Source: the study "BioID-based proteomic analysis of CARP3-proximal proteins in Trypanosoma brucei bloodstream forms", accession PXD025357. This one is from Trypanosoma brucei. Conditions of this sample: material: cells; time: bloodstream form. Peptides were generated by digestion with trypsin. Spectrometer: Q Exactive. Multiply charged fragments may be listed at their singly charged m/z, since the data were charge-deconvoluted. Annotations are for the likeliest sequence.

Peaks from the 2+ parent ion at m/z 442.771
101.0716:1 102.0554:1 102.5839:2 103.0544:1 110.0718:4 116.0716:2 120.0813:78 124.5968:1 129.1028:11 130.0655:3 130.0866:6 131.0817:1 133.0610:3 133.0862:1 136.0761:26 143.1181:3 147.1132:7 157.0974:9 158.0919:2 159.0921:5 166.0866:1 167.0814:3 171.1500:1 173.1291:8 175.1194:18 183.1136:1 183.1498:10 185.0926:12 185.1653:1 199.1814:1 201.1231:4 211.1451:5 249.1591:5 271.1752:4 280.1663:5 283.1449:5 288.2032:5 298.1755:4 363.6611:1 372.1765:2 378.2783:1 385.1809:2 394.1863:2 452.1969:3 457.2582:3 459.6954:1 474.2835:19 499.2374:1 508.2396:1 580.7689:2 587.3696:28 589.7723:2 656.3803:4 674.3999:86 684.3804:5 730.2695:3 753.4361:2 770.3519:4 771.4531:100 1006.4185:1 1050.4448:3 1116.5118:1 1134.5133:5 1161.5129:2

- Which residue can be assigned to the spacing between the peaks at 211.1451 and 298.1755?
  The gap amounts to 87.0304; the matching residue is serine (S) at residue mass 87.0320.

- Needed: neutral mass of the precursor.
  The value is 883.527 Da, the product of (m/z − 1.00728) and 2.

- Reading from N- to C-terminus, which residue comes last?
  R (arginine).

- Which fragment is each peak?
  y1 (175.1194); y2 (288.2032); y3 (474.2835); y4 (587.3696); y5 (674.3999); y6 (771.4531); b2 (211.1451); b3 (298.1755); y1-NH3 (158.0919); y2-NH3 (271.1752); y3-NH3 (457.2582); y6-H2O (753.4361); b3-H2O (280.1663); a2 (183.1498); int PS-CO (157.0974); int PS-H2O (167.0814); int SL-CO (173.1291); int SL-H2O (183.1136); int PS (185.0926); int SL (201.1231); imm(W) (159.0921)

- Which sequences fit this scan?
  1. LPSLWLR (firm, 99%)